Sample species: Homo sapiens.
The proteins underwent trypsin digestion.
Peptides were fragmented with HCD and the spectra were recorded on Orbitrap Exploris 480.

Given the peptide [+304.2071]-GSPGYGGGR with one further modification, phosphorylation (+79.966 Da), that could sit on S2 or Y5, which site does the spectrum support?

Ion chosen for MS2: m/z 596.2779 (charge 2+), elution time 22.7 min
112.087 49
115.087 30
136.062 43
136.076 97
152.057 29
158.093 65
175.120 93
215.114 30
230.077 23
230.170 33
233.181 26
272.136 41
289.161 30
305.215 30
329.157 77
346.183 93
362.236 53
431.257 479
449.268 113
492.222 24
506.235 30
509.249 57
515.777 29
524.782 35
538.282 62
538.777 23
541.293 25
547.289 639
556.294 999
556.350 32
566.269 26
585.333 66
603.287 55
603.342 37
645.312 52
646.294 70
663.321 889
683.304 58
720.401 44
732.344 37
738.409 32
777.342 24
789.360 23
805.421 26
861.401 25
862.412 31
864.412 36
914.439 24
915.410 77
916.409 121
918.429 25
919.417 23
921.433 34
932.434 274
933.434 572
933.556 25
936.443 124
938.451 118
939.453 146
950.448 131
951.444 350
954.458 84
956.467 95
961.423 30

Fits S2, not Y5: y5+ at 509.249, y7+ at 663.321 and b4+ at 683.304. Localized to S2: [+304.2071]-GS[+79.9663]PGYGGGR.

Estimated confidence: 99%
Peak annotations:
112.09  Imm-R-NH3
136.08  Imm-Y
158.09  y1-NH3+
175.12  y1+
215.11  y2-NH3+
272.14  y3-NH3+
289.16  y3+
305.22  whole tag
329.16  y4-NH3+
346.18  y4+
362.24  b1+
431.26  b2-H3PO4+
492.22  y5-NH3+
509.25  y5+
547.29  parent-H3PO4++
566.27  y6+
585.33  b4-H3PO4+
646.29  y7-NH3+
663.32  y7+
683.30  b4+
732.34  y8-H3PO4+
805.42  b6-H3PO4+